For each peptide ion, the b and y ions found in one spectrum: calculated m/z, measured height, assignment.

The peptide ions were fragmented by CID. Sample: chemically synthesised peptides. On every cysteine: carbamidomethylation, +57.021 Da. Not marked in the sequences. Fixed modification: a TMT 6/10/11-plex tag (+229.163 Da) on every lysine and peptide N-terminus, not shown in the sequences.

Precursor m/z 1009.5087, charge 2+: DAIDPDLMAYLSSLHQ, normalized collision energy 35
1. 284.135 : 1 "y(2)"
2. 345.197 : 8 "b(1)"
3. 397.219 : 2 "y(3)"
4. 416.234 : 7 "b(2)"
5. 484.251 : 2 "y(4)"
6. 529.318 : 11 "b(3)"
7. 571.283 : 8 "y(5)"
8. 644.345 : 100 "b(4)"
9. 684.367 : 5 "y(6)"
10. 741.398 : 1 "b(5)"
11. 801.895 : 2 "y(14)²⁺"
12. 837.414 : 1 "y(15)²⁺"
13. 847.431 : 7 "y(7)"
14. 856.425 : 25 "b(6)"
15. 918.468 : 9 "y(8)"
16. 936.474 : 48 "b(15)²⁺"
17. 969.509 : 14 "b(7)"
18. 1049.508 : 3 "y(9)"
19. 1100.550 : 13 "b(8)"
20. 1162.593 : 17 "y(10)"
21. 1171.587 : 19 "b(9)"
22. 1334.650 : 13 "b(10)"
23. 1374.672 : 64 "y(12)"
24. 1447.734 : 13 "b(11)"
25. 1489.699 : 6 "y(13)"
26. 1534.766 : 6 "b(12)"
27. 1602.783 : 2 "y(14)"
28. 1621.798 : 3 "b(13)"
29. 1673.820 : 4 "y(15)"
30. 1734.882 : 10 "b(14)"

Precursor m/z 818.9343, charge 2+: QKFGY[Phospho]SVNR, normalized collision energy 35
1. 289.162 : 12 "y(2)"
2. 358.229 : 17 "b(1)"
3. 388.230 : 4 "y(3)"
4. 460.292 : 3 "b(4)²⁺"
5. 461.695 : 1 "y(7)²⁺"
6. 475.262 : 17 "y(4)"
7. 581.807 : 10 "b(5)²⁺"
8. 625.323 : 15 "b(6)²⁺"
9. 640.323 : 22 "y(8)²⁺"
10. 674.857 : 21 "b(7)²⁺"
11. 715.487 : 79 "b(2)"
12. 718.292 : 13 "y(5)"
13. 731.878 : 99 "b(8)²⁺"
14. 775.313 : 100 "y(6)"
15. 862.555 : 37 "b(3)"
16. 919.577 : 23 "b(4)"
17. 922.382 : 63 "y(7)"
18. 1162.606 : 11 "b(5)"
19. 1249.638 : 8 "b(6)"
20. 1279.640 : 26 "y(8)"
21. 1348.707 : 18 "b(7)"
22. 1462.750 : 57 "b(8)"

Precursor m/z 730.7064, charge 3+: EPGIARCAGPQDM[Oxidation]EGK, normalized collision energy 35
1. 359.213 : 4 "b(1)"
2. 433.297 : 2 "y(2)"
3. 709.375 : 100 "y(4)"
4. 741.372 : 13 "b(12)²⁺"
5. 916.453 : 7 "y(15)²⁺"

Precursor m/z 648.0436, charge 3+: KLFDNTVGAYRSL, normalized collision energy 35
1. 294.218 : 5 "b(1)²⁺"
2. 350.760 : 9 "b(2)²⁺"
3. 375.235 : 1 "y(3)"
4. 424.294 : 11 "b(3)²⁺"
5. 433.740 : 4 "y(8)²⁺"
6. 481.807 : 100 "b(4)²⁺"
7. 538.298 : 13 "y(4)"
8. 548.275 : 1 "y(10)²⁺"
9. 587.428 : 2 "b(1)"
10. 589.353 : 37 "b(6)²⁺"
11. 609.336 : 5 "y(5)"
12. 666.357 : 30 "y(6)"
13. 667.398 : 30 "b(8)²⁺"
14. 702.916 : 28 "b(9)²⁺"
15. 765.425 : 14 "y(7)"
16. 784.448 : 8 "b(10)²⁺"
17. 847.581 : 1 "b(3)"
18. 862.498 : 1 "b(11)²⁺"
19. 866.473 : 7 "y(8)"
20. 962.608 : 3 "b(4)"
21. 980.516 : 45 "y(9)"
22. 1095.543 : 6 "y(10)"
23. 1242.611 : 3 "y(11)"
24. 1355.695 : 2 "y(12)"

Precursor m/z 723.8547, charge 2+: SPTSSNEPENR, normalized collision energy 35
1. 289.162 : 25 "y(2)"
2. 317.202 : 19 "b(1)"
3. 322.654 : 1 "y(5)²⁺"
4. 515.303 : 80 "b(3)"
5. 517.231 : 1 "y(9)²⁺"
6. 602.335 : 5 "b(4)"
7. 644.300 : 20 "y(5)"
8. 689.367 : 8 "b(5)"
9. 803.410 : 14 "b(6)"
10. 845.375 : 3 "y(7)"
11. 932.452 : 100 "b(7)"
12. 1033.454 : 3 "y(9)"
13. 1130.507 : 69 "y(10)"
14. 1158.548 : 36 "b(9)"
15. 1272.591 : 4 "b(10)"

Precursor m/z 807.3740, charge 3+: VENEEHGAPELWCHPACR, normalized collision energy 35
1. 329.239 : 10 "b(1)"
2. 458.281 : 10 "b(2)"
3. 484.238 : 45 "b(6)²⁺"
4. 493.708 : 3 "y(7)²⁺"
5. 503.239 : 45 "y(4)"
6. 512.748 : 100 "b(7)²⁺"
7. 548.267 : 69 "b(8)²⁺"
8. 550.250 : 7 "y(8)²⁺"
9. 572.324 : 10 "b(3)"
10. 596.793 : 7 "b(9)²⁺"
11. 614.771 : 3 "y(9)²⁺"
12. 640.298 : 34 "y(5)"
13. 661.315 : 48 "b(10)²⁺"
14. 663.298 : 66 "y(10)²⁺"
15. 698.816 : 17 "y(11)²⁺"
16. 701.367 : 48 "b(4)"
17. 717.857 : 31 "b(11)²⁺"
18. 727.327 : 31 "y(12)²⁺"
19. 795.856 : 59 "y(13)²⁺"
20. 800.329 : 14 "y(6)"
21. 810.896 : 10 "b(12)²⁺"
22. 830.409 : 59 "b(5)"
23. 860.378 : 10 "y(14)²⁺"
24. 890.912 : 28 "b(13)²⁺"
25. 924.899 : 3 "y(15)²⁺"
26. 959.441 : 45 "b(14)²⁺"
27. 967.468 : 24 "b(6)"
28. 981.920 : 14 "y(16)²⁺"
29. 986.408 : 45 "y(7)"
30. 1007.968 : 7 "b(15)²⁺"
31. 1024.490 : 28 "b(7)"
32. 1043.486 : 10 "b(16)²⁺"
33. 1046.442 : 3 "y(17)²⁺"
34. 1095.527 : 59 "b(8)"
35. 1099.492 : 21 "y(8)"
36. 1123.501 : 10 "b(17)²⁺"
37. 1228.535 : 3 "y(9)"
38. 1325.588 : 69 "y(10)"
39. 1396.625 : 7 "y(11)"
40. 1453.646 : 7 "y(12)"

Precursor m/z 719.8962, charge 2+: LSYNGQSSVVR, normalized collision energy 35
1. 274.187 : 4 "y(2)"
2. 343.254 : 34 "b(1)"
3. 373.256 : 3 "y(3)"
4. 430.286 : 26 "b(2)"
5. 460.288 : 5 "y(4)"
6. 547.320 : 8 "y(5)"
7. 548.773 : 1 "y(10)²⁺"
8. 593.350 : 22 "b(3)"
9. 675.378 : 5 "y(6)"
10. 707.393 : 22 "b(4)"
11. 732.400 : 22 "y(7)"
12. 764.414 : 9 "b(5)"
13. 846.443 : 26 "y(8)"
14. 892.473 : 20 "b(6)"
15. 979.505 : 11 "b(7)"
16. 1009.506 : 30 "y(9)"
17. 1066.537 : 16 "b(8)"
18. 1096.538 : 100 "y(10)"
19. 1165.605 : 24 "b(9)"
20. 1264.673 : 42 "b(10)"

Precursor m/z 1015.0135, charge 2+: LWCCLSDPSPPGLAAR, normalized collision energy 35
1. 343.254 : 3 "b(1)"
2. 487.299 : 2 "y(5)"
3. 529.334 : 3 "b(2)"
4. 584.352 : 1 "y(6)"
5. 681.404 : 4 "y(7)"
6. 689.364 : 3 "b(3)"
7. 768.436 : 2 "y(8)"
8. 843.890 : 2 "y(15)²⁺"
9. 849.395 : 3 "b(4)"
10. 865.489 : 100 "y(9)"
11. 962.479 : 5 "b(5)"
12. 980.516 : 2 "y(10)"
13. 1049.511 : 3 "b(6)"
14. 1067.548 : 2 "y(11)"
15. 1164.538 : 80 "b(7)"
16. 1340.663 : 2 "y(13)"
17. 1348.623 : 4 "b(9)"
18. 1500.693 : 2 "y(14)"
19. 1686.773 : 2 "y(15)"
20. 1854.908 : 1 "b(15)"

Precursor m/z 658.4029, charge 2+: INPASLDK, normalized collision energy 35
1. 343.254 : 37 "b(1)"
2. 376.276 : 100 "y(1)"
3. 430.258 : 2 "y(6)²⁺"
4. 457.297 : 61 "b(2)"
5. 487.279 : 2 "y(7)²⁺"
6. 491.303 : 15 "y(2)"
7. 554.350 : 4 "b(3)"
8. 604.387 : 10 "y(3)"
9. 625.387 : 14 "b(4)"
10. 691.419 : 21 "y(4)"
11. 712.419 : 10 "b(5)"
12. 762.456 : 10 "y(5)"
13. 825.503 : 9 "b(6)"
14. 859.509 : 85 "y(6)"
15. 940.530 : 100 "b(7)"
16. 973.552 : 70 "y(7)"

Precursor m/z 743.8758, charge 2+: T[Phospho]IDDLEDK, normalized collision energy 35
1. 376.276 : 100 "y(1)"
2. 411.184 : 25 "b(1)"
3. 424.732 : 2 "y(5)²⁺"
4. 491.303 : 26 "y(2)"
5. 524.268 : 4 "b(2)"
6. 620.345 : 22 "y(3)"
7. 639.295 : 54 "b(3)"
8. 733.429 : 73 "y(4)"
9. 754.322 : 42 "b(4)"
10. 848.456 : 81 "y(5)"
11. 867.406 : 13 "b(5)"
12. 963.483 : 40 "y(6)"
13. 996.449 : 20 "b(6)"
14. 1076.567 : 59 "y(7)"
15. 1111.476 : 46 "b(7)"

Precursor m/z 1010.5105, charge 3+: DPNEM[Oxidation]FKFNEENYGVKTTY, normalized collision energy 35
1. 345.197 : 46 "b(1)"
2. 442.250 : 2 "b(2)"
3. 530.797 : 4 "y(7)²⁺"
4. 556.293 : 6 "b(3)"
5. 587.819 : 4 "y(8)²⁺"
6. 652.340 : 4 "y(9)²⁺"
7. 668.852 : 10 "b(7)²⁺"
8. 685.335 : 15 "b(4)"
9. 716.862 : 15 "y(10)²⁺"
10. 741.434 : 23 "y(4)"
11. 742.386 : 15 "b(8)²⁺"
12. 773.883 : 4 "y(11)²⁺"
13. 799.408 : 12 "b(9)²⁺"
14. 832.371 : 15 "b(5)"
15. 840.503 : 8 "y(5)"
16. 847.417 : 65 "y(12)²⁺"
17. 863.929 : 27 "b(10)²⁺"
18. 897.524 : 54 "y(6)"
19. 928.451 : 67 "b(11)²⁺"
20. 979.439 : 100 "b(6)"
21. 985.472 : 44 "b(12)²⁺"
22. 1026.046 : 8 "y(13)²⁺"
23. 1060.588 : 96 "y(7)"
24. 1067.004 : 12 "b(13)²⁺"
25. 1095.514 : 10 "b(14)²⁺"
26. 1099.580 : 15 "y(14)²⁺"
27. 1145.049 : 2 "b(15)²⁺"
28. 1173.098 : 4 "y(15)²⁺"
29. 1174.631 : 15 "y(8)"
30. 1237.619 : 8 "y(16)²⁺"
31. 1294.641 : 4 "y(17)²⁺"
32. 1303.673 : 12 "y(9)"
33. 1336.697 : 6 "b(7)"
34. 1343.167 : 69 "y(18)²⁺"
35. 1432.716 : 4 "y(10)"
36. 1546.759 : 4 "y(11)"
37. 1693.827 : 6 "y(12)"

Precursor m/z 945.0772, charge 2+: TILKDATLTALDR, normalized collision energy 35
1. 331.218 : 3 "b(1)"
2. 344.703 : 2 "y(6)²⁺"
3. 403.230 : 2 "y(3)"
4. 430.745 : 1 "y(8)²⁺"
5. 444.302 : 8 "b(2)"
6. 474.267 : 6 "y(4)"
7. 550.858 : 3 "b(6)²⁺"
8. 557.386 : 11 "b(3)"
9. 575.315 : 6 "y(5)"
10. 601.381 : 3 "b(7)²⁺"
11. 657.924 : 7 "b(8)²⁺"
12. 666.888 : 5 "y(10)²⁺"
13. 688.399 : 5 "y(6)"
14. 708.447 : 11 "b(9)²⁺"
15. 723.430 : 5 "y(11)²⁺"
16. 743.966 : 17 "b(10)²⁺"
17. 779.972 : 10 "y(12)²⁺"
18. 789.446 : 8 "y(7)"
19. 800.508 : 13 "b(11)²⁺"
20. 858.021 : 39 "b(12)²⁺"
21. 860.484 : 100 "y(8)"
22. 914.644 : 47 "b(4)"
23. 975.511 : 14 "y(9)"
24. 1029.671 : 97 "b(5)"
25. 1100.708 : 7 "b(6)"
26. 1201.756 : 6 "b(7)"
27. 1314.840 : 8 "b(8)"
28. 1332.768 : 9 "y(10)"
29. 1415.887 : 5 "b(9)"
30. 1445.853 : 10 "y(11)"
31. 1486.925 : 3 "b(10)"
32. 1558.937 : 11 "y(12)"
33. 1600.009 : 1 "b(11)"
34. 1715.036 : 60 "b(12)"

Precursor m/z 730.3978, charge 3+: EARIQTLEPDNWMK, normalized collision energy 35
1. 293.679 : 3 "b(3)²⁺"
2. 359.213 : 6 "b(1)"
3. 376.276 : 21 "y(1)"
4. 414.250 : 3 "b(5)²⁺"
5. 430.250 : 3 "b(2)"
6. 464.774 : 4 "b(6)²⁺"
7. 507.316 : 33 "y(2)"
8. 510.263 : 10 "y(6)²⁺"
9. 521.316 : 14 "b(7)²⁺"
10. 574.784 : 1 "y(7)²⁺"
11. 585.838 : 54 "b(8)²⁺"
12. 586.351 : 50 "b(3)"
13. 631.326 : 2 "y(8)²⁺"
14. 634.364 : 6 "b(9)²⁺"
15. 681.850 : 2 "y(9)²⁺"
16. 691.878 : 100 "b(10)²⁺"
17. 693.396 : 39 "y(3)"
18. 699.435 : 15 "b(4)"
19. 748.899 : 23 "b(11)²⁺"
20. 802.421 : 3 "y(11)²⁺"
21. 807.438 : 44 "y(4)"
22. 827.494 : 7 "b(5)"
23. 841.939 : 16 "b(12)²⁺"
24. 880.472 : 1 "y(12)²⁺"
25. 907.459 : 15 "b(13)²⁺"
26. 915.990 : 15 "y(13)²⁺"
27. 922.465 : 6 "y(5)"
28. 928.541 : 2 "b(6)"
29. 1019.518 : 45 "y(6)"
30. 1041.625 : 5 "b(7)"
31. 1148.561 : 3 "y(7)"
32. 1170.668 : 18 "b(8)"
33. 1261.645 : 1 "y(8)"
34. 1382.748 : 3 "b(10)"